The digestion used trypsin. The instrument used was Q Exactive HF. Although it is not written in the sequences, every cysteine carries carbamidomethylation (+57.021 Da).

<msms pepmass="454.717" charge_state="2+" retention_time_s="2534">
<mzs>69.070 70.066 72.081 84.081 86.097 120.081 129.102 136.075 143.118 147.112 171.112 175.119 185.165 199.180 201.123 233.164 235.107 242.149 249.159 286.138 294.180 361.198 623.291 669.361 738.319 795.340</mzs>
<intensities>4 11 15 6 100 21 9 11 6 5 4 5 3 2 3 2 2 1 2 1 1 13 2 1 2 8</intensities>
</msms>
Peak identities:
* 86.097 = Imm-L/I
* 120.081 = Imm-F
* 143.118 = a2
* 171.112 = b2
* 175.119 = y1
* 286.138 = b3
* 361.198 = y2
* 623.291 = y4
* 738.319 = y5
* 795.340 = y6
Sequence: IGDFDWR
Reliability: secure
Formula: C42H57N11O12
Backbone bonds with an ion: 5 of 6
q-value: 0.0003